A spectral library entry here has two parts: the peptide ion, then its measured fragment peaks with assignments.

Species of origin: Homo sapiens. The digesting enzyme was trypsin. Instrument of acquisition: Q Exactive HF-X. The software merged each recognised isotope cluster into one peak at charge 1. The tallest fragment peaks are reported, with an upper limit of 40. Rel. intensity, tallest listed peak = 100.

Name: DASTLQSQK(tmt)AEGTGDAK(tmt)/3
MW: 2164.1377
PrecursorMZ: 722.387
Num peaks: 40
101.071 8 Imm-Q
159.076 32 a2
171.076 12
187.071 49 b2
187.144 12
213.428 8
230.170 49 whole tag
242.150 8 internal-LQ
256.093 31 b3-H2O
274.103 13 b3
284.161 9
339.130 32
357.140 52 b4-H2O
376.276 25 y1
447.313 83 y2
452.214 8
470.225 15 b5-H2O
562.340 12 y3
573.356 14 internal-SQK(tmt)
619.362 34 y4
644.393 10 internal-SQK(tmt)A
701.415 11 internal-QSQK(tmt)
720.410 15 y5
773.435 12
777.431 52 y6
888.463 8 y7-H2O
901.495 9
906.473 20 y7
977.510 25 y8
1103.553 7
1334.769 34 y9
1394.739 14
1445.805 12 y10-NH3
1462.827 21 y10
1531.848 15 y11-H2O
1549.859 100 y11
1660.896 35 y12-NH3
1677.918 56 y12
1791.002 22 y13
1893.051 7
Certainty: high, 99%